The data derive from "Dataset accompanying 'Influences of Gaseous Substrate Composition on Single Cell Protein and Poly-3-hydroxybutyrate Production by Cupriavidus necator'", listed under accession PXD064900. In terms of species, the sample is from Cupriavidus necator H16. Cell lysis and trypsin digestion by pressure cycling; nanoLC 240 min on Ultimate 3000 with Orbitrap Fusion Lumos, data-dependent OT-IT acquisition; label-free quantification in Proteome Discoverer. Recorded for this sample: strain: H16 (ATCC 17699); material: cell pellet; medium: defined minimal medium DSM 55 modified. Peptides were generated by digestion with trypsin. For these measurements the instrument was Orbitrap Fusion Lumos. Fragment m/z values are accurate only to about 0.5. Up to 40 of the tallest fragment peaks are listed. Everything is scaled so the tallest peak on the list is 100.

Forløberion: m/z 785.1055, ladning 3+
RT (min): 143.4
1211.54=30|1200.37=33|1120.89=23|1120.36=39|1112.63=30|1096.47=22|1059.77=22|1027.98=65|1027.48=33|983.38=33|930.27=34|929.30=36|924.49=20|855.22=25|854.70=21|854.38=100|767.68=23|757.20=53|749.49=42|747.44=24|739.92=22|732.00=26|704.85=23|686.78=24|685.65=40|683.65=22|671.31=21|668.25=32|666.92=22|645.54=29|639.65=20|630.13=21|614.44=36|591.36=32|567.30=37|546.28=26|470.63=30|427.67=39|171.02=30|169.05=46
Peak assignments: y7 = 757.20, y8 +P = 854.38, y8²⁺ = 427.67, y9 +E = 983.38, y16²⁺ = 929.30, y18²⁺ +PV = 1027.98, y20²⁺ +GE = 1120.36, y20³⁺ = 747.44, b2 +LG = 171.02, b12²⁺ or y18³⁺ = 685.65
Peptide: LGEPVEIVEYLKEPPSLATLR, 90%
Calculated mass: 2352.2941 Da; Error: +0.3 ppm; Share of listed intensity explained: 36%; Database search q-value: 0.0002; Source protein: Arsenate reductase (arsC2, Q0K5S8); Protein positions: 27-47; Protein's organism: Cupriavidus necator; Precursor neutral mass: 2352.295 Da